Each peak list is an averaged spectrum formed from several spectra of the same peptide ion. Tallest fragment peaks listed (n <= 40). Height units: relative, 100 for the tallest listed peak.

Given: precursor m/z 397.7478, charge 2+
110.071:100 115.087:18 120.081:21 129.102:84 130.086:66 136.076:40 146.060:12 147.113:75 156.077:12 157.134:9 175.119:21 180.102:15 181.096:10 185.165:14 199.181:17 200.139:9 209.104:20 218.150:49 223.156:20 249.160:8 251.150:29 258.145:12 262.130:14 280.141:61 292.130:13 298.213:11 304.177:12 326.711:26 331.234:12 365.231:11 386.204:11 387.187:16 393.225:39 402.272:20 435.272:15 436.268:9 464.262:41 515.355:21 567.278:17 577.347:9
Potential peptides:
1) AAHLALAK	99%
PTMs: none
Elemental formula: C36H63N11O9
Bonds covered: 6 of 7
Order not shown by the fragments: none
Identified fragments:
110.071 100 immonium H
115.087 18 a2
120.081 21 n/a
129.102 84 y1-H2O
130.086 66 y1-NH3
136.076 40 n/a
146.060 12 n/a
147.113 75 y1
156.077 12 n/a
157.134 9 n/a
175.119 21 n/a
180.102 15 n/a
181.096 10 n/a
185.165 14 n/a
199.181 17 n/a
200.139 9 y2-H2O
209.104 20 internal AH
218.150 49 y2
223.156 20 internal HL-CO
249.160 8 n/a
251.150 29 internal HL
258.145 12 n/a
262.130 14 b3-H2O
280.141 61 b3
292.130 13 n/a
298.213 11 internal LAL
304.177 12 n/a
326.711 26 y6^2
331.234 12 y3
365.231 11 a4
386.204 11 n/a
387.187 16 n/a
393.225 39 b4
402.272 20 y4
435.272 15 internal HLAL
436.268 9 a5
464.262 41 b5
515.355 21 y5
567.278 17 n/a
577.347 9 b6

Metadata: The sample analysed here came from Escherichia coli. The experiment used HCD for fragmentation.